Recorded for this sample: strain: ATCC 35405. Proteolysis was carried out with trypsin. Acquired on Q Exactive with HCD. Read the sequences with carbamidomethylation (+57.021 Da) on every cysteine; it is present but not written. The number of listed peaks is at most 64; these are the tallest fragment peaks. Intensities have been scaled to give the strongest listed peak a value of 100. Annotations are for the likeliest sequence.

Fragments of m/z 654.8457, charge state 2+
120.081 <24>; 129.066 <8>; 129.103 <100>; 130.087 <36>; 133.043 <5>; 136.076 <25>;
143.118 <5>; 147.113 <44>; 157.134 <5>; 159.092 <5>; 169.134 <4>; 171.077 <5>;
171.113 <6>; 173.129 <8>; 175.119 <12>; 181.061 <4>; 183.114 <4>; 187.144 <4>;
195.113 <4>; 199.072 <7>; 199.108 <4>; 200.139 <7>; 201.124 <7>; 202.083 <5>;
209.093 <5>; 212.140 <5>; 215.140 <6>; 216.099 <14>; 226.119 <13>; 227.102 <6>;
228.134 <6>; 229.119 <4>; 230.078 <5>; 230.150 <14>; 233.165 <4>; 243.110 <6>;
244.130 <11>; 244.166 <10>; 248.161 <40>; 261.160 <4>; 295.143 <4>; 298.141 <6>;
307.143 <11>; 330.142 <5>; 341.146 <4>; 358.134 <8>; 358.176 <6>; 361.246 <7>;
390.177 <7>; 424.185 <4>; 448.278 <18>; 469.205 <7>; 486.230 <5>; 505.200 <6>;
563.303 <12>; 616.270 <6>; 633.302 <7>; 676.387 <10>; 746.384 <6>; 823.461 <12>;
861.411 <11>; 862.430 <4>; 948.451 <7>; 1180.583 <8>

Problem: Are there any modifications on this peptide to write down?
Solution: No, there is none to report.

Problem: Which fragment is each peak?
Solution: y1 +K = 147.11; y2 +T = 248.16; y3 +L = 361.25; y4 +S = 448.28; y5 +D = 563.30; y6 +L = 676.39; y7 +F = 823.46; y10 +DNQ = 1180.58; b2 +KD = 244.13; b3 +N = 358.18; b4 +Q = 486.23; b5 +F = 633.30; b6 +L = 746.38; b7 +D = 861.41; b8 +S = 948.45; y1-18 = 129.10; y1-17 = 130.09; y2-18 = 230.15; b2-18 = 226.12; b2-17 = 227.10; b3-17 = 341.15; b4-17 = 469.21; b5-17 = 616.27; internal SL-28 = 173.13; internal SL-18 = 183.11; internal LT-28 = 187.14; internal SL = 201.12; internal DN-28 = 202.08; internal LT = 215.14; internal LD = 229.12; internal DN = 230.08; internal FL-28 = 233.17; internal NQ = 243.11; internal FL = 261.16; internal DNQ = 358.13; internal NQF = 390.18; imm. F = 120.08

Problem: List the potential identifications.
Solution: KDNQFLDSLTK
Conf.: 99%

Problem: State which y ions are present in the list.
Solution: y1, y2, y3, y4, y5, y6, y7 and y10.